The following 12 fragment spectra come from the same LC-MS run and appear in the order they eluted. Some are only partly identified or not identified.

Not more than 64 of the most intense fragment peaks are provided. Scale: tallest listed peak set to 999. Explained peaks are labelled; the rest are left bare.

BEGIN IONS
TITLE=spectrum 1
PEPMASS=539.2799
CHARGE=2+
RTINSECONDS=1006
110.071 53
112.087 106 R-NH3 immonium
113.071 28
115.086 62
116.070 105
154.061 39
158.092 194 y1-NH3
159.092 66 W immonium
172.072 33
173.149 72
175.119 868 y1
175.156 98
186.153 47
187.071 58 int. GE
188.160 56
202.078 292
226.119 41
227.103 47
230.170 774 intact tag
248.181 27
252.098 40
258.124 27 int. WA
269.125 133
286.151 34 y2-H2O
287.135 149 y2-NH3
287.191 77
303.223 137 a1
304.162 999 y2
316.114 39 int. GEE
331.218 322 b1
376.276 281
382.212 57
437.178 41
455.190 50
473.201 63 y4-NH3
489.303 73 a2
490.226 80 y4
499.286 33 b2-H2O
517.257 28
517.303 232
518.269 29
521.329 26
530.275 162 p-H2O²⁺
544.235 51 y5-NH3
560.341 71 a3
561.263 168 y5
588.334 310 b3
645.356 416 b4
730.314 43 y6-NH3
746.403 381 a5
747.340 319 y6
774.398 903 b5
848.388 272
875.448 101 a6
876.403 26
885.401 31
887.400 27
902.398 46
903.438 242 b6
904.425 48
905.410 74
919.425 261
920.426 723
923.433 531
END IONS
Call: (+229.16)-TWAGEER, 0.99
Modifications: a TMT 6/10/11-plex tag on the N-terminus
Neutral mass: 1076.545 Da
Cleavage: one end was not made by the enzyme

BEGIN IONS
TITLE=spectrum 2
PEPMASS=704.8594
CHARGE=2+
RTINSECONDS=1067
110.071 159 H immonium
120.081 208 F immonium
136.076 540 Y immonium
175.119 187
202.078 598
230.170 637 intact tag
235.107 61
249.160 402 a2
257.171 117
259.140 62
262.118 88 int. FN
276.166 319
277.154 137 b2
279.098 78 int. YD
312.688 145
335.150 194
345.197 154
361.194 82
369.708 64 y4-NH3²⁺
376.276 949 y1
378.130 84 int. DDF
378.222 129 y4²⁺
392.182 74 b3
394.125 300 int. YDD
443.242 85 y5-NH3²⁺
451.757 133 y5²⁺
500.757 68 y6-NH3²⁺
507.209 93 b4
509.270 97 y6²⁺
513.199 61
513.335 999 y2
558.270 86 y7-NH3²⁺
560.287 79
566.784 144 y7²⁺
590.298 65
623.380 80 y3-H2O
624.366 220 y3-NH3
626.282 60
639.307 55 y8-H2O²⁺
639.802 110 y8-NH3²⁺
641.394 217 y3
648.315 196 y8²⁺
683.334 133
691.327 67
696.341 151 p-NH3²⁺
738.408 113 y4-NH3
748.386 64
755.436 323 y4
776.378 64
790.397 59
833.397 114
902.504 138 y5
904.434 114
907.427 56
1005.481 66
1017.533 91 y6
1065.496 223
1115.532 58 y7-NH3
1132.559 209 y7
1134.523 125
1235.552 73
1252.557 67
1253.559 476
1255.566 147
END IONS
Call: IYDDFNQHK(+229.16), 0.99
Modifications: a TMT 6/10/11-plex tag on K9
Neutral mass: 1407.704 Da

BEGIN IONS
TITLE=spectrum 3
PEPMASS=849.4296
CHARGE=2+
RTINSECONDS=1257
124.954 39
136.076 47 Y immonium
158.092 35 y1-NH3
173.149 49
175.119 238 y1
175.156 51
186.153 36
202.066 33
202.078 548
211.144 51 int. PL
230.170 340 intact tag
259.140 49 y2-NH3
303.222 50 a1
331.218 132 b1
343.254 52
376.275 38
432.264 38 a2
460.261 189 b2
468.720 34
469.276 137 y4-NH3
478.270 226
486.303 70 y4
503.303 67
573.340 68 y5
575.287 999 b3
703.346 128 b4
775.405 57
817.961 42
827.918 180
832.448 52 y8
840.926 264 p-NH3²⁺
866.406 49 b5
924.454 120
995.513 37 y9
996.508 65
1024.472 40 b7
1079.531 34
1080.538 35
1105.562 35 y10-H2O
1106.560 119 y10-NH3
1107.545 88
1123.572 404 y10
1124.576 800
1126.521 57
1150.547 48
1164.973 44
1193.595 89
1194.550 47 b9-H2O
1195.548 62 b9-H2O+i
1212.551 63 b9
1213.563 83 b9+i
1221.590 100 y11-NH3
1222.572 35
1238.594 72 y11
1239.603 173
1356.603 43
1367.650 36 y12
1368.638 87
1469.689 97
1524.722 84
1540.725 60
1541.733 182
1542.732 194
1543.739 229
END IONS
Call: (+229.16)-TEN(+0.98)QYSATSPLTR, 0.99
Modifications: a TMT 6/10/11-plex tag on the N-terminus and deamidation on N3
Neutral mass: 1696.845 Da

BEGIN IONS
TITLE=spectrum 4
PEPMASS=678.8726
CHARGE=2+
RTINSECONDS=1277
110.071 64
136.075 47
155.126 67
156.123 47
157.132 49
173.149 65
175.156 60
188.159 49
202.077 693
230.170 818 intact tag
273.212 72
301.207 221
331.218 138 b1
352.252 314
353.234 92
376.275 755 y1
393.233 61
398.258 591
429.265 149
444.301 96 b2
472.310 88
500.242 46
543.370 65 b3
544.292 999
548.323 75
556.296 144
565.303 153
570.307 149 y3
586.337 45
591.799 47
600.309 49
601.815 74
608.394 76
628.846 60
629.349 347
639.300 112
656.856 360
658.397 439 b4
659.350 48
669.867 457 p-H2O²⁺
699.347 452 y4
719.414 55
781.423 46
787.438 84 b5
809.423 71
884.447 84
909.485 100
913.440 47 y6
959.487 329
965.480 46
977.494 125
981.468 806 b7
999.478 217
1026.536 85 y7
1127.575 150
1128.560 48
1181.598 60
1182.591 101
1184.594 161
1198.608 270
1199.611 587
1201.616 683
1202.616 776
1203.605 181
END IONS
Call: (+229.16)-TIVDEGDK(+229.16) + a sodium ion in place of a proton (+21.982 Da) (site open), 0.90
Neutral mass: 1355.731 Da

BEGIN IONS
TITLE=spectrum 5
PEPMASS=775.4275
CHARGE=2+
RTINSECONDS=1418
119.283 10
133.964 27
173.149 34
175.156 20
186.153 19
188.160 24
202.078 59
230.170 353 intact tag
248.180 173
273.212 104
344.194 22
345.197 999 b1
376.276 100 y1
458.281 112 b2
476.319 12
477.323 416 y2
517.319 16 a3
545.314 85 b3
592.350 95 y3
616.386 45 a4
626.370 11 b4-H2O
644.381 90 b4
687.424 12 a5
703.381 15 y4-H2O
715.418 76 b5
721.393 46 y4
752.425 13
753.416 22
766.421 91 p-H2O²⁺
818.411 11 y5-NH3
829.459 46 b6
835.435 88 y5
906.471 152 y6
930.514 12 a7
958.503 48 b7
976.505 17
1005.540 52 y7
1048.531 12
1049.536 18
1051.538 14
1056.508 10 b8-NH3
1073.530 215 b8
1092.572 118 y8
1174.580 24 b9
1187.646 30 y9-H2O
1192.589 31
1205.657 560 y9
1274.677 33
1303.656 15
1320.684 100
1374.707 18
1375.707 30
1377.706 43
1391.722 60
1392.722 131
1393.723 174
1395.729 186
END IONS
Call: (+229.16)-N(+0.98)LSVANEDTK(+229.16), 0.99
Modifications: a TMT 6/10/11-plex tag on the N-terminus, deamidation on N1 and a TMT 6/10/11-plex tag on K10
Neutral mass: 1548.840 Da

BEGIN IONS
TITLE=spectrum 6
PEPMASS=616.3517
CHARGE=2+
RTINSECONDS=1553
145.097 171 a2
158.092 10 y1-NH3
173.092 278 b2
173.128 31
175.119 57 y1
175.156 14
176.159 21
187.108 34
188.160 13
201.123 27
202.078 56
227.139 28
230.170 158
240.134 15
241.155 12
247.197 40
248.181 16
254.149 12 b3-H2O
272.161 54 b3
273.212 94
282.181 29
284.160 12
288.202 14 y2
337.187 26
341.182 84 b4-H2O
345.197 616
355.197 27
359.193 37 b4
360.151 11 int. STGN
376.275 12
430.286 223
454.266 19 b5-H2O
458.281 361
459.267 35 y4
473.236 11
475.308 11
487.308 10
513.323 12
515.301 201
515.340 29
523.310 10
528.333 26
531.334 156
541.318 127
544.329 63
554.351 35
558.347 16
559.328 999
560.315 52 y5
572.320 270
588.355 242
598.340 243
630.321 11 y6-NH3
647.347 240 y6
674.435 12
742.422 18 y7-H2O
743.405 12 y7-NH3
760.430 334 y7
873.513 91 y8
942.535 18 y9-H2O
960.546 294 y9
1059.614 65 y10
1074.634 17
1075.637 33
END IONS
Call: TAVSILSTGNIR, 0.99
Modifications: none
Neutral mass: 1230.689 Da

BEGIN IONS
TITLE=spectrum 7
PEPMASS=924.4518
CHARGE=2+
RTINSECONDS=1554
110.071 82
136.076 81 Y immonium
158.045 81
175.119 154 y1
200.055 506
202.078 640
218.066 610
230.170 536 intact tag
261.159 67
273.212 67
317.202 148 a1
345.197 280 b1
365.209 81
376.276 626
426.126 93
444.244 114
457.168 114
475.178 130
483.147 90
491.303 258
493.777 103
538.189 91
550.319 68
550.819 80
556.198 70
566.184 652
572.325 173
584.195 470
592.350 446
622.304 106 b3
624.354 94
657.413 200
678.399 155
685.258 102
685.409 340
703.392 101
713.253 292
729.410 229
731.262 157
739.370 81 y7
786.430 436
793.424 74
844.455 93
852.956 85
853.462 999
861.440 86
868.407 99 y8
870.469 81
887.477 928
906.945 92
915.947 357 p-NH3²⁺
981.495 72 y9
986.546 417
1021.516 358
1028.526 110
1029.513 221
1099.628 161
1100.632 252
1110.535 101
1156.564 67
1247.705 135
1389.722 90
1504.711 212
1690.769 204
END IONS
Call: (+229.16)-DYNASSLETSYAAAR, 0.80
Neutral mass: 1846.889 Da

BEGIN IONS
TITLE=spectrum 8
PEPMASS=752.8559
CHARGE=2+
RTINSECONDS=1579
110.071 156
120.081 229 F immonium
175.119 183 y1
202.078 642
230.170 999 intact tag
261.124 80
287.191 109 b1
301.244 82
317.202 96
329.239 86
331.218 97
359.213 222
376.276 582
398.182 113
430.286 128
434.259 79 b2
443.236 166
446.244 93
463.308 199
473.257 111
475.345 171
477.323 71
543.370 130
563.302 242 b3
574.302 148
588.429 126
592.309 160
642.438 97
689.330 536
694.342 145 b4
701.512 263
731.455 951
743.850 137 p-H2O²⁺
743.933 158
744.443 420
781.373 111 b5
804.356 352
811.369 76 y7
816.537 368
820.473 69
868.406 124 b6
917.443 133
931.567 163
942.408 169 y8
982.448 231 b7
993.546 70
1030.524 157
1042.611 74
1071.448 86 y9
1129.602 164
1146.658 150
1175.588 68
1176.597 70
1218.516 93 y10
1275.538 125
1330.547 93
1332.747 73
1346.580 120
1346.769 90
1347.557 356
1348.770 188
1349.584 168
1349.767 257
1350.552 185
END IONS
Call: (+229.16)-GFEMSSNFNSR, 0.99
Modifications: a TMT 6/10/11-plex tag on the N-terminus
Neutral mass: 1503.697 Da
Cleavage: one end was not made by the enzyme

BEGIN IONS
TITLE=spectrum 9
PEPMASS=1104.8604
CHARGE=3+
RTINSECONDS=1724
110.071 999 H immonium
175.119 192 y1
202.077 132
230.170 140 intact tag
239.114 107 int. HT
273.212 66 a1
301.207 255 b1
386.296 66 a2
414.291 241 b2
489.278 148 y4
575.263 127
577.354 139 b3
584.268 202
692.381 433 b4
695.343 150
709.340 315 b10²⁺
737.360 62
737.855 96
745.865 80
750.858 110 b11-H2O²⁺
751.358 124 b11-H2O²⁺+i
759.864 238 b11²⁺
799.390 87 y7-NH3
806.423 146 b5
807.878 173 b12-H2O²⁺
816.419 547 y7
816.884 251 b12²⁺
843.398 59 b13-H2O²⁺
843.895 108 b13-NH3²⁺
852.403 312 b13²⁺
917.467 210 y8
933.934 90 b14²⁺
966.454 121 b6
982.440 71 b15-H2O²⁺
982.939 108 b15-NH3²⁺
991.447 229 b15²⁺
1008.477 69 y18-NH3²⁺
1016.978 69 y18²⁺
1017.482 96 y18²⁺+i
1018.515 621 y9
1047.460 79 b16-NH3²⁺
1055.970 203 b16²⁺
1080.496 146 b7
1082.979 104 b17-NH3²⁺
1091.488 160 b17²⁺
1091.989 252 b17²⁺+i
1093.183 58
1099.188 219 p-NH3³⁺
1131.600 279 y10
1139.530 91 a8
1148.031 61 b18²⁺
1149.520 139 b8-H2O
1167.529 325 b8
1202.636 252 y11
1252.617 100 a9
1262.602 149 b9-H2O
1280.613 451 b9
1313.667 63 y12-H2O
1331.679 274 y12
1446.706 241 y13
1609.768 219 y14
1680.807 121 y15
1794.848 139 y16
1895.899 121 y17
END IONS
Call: (+229.16)-AIYDNC(+57.02)NSLHTNAYDEAITTPTEQSVR, 0.99
Modifications: a TMT 6/10/11-plex tag on the N-terminus and carbamidomethylation on C6
Neutral mass: 3311.559 Da
Cleavage: one end was not made by the enzyme

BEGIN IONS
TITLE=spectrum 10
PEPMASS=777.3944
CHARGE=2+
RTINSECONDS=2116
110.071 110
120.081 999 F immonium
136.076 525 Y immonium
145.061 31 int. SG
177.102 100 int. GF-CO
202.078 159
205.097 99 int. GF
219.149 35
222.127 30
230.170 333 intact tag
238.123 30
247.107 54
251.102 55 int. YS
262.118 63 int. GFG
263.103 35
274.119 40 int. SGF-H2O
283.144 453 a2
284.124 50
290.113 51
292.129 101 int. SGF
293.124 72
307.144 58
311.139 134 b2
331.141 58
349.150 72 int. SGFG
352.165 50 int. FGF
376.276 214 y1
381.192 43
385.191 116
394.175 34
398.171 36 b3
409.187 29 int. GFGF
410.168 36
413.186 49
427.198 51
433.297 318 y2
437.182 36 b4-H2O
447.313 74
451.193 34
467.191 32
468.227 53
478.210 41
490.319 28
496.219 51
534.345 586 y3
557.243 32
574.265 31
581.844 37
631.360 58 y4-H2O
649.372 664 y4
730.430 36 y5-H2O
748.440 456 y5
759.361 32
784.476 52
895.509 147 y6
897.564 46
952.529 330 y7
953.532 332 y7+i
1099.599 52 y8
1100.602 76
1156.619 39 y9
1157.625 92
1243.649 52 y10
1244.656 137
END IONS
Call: FYSGFGFVDTGK(+229.16), 0.99
Modifications: a TMT 6/10/11-plex tag on K12
Neutral mass: 1552.774 Da

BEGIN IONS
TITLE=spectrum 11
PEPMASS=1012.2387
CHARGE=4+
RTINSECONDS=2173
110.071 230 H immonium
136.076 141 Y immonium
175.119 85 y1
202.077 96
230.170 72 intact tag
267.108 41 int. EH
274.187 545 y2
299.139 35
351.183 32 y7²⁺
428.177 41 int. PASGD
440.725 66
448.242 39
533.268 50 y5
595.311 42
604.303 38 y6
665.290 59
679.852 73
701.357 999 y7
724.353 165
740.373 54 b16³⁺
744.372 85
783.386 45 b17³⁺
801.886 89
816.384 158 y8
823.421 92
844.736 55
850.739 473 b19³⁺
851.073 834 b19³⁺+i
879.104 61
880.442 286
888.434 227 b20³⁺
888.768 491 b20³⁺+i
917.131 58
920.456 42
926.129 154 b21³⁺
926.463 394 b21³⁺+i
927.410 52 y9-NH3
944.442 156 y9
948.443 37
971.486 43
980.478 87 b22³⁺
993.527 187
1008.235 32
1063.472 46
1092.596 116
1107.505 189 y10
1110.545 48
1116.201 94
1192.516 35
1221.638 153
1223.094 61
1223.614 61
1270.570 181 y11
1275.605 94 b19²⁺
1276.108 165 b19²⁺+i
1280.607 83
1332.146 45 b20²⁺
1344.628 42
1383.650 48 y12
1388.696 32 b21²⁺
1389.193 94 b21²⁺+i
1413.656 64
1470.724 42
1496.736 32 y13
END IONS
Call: (+229.16)-SM(+15.99)FEVGLVEHED(+14.02)GGK(+229.16)DESDIIYYQDPASGDVR, 0.05; alternatively (+229.16)-SM(+15.99)FEVGLVEHEDGGK(+229.16)D(+14.02)ESDIIYYQDPASGDVR, 0.05; alternatively (+229.16)-SM(+15.99)FEVGLVEHEDGGK(+229.16)DESD(+14.02)IIYYQDPASGDVR, 0.05; alternatively (+229.16)-SMFE(+14.02)VGLVEH(+15.99)EDGGK(+229.16)DESDIIYYQDPASGDVR, 0.05
Neutral mass: 4044.926 Da

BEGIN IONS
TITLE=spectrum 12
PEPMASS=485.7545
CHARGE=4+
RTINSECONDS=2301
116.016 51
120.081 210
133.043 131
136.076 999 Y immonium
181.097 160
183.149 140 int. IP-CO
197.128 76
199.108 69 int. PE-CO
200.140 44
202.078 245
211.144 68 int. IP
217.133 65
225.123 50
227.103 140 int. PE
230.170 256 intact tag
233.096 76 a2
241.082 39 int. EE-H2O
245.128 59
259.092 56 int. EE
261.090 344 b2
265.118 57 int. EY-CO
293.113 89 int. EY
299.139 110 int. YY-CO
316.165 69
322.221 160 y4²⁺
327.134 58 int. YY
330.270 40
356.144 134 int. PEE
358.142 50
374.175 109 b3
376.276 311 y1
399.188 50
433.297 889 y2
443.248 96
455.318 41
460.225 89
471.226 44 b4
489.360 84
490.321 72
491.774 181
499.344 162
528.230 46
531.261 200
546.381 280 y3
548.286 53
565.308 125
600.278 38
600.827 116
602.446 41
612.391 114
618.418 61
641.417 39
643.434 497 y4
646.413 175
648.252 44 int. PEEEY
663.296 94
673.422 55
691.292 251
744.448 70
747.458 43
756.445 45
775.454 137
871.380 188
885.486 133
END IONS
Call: MEIPEEEYYLPIGK(+229.16), 0.99
Modifications: a TMT 6/10/11-plex tag on K14
Neutral mass: 1938.989 Da

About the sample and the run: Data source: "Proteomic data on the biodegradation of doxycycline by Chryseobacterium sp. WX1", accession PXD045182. The sample was taken from Chryseobacterium sp. P567. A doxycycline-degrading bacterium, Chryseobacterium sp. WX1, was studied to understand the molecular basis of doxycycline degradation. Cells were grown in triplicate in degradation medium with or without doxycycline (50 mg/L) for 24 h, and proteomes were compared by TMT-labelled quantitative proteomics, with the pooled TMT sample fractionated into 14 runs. Experimental condition: strain: WX1; material: cells; time: 24 h; medium: doxycycline degradation medium. The sample was digested using trypsin. Run on Orbitrap Exploris 480, fragmented with HCD.